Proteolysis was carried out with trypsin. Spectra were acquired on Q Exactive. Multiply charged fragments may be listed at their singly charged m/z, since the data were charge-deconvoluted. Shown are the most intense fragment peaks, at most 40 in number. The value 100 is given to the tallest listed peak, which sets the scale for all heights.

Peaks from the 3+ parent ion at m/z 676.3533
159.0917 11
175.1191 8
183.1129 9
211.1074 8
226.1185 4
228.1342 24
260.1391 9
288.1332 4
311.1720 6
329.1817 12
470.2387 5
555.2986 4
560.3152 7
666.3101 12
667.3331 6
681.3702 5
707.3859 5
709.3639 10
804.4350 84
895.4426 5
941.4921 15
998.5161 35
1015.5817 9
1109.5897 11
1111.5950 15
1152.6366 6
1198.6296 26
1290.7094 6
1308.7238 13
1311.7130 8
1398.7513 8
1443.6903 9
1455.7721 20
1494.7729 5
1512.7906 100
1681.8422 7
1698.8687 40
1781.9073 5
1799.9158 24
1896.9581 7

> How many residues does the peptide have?
20 residues long.

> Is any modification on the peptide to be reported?
Negative.

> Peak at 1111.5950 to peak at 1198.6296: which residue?
With a residue mass of 87.0320, serine (S) matches the gap of 87.0346.

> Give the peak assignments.
y1 at 175.12; y6 at 560.32; y7 at 707.39; y8 at 804.44; y9 at 941.49; y10 at 998.52; y11 at 1111.60; y12 at 1198.63; y13 at 1311.71; y14 at 1398.75; y15 at 1455.77; y16 at 1512.79; y17 at 1698.87; y18 at 1799.92; b2 at 228.13; b3 at 329.18; y16-H2O at 1494.77; y17-NH3 at 1681.84; y18-H2O at 1781.91; b2-NH3 at 211.11; b3-H2O at 311.17; internal TW-CO at 260.14; internal TW at 288.13; Imm-W at 159.09

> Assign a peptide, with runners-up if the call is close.
LNTWGGSLSIGHPFGATGVR
Posterior probability: 99%
Other contenders: nothing close

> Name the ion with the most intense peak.
The identity of the m/z 1512.7906 peak is y16: the last 16 residues (GGSLSIGHPFGATGVR), charge 1+.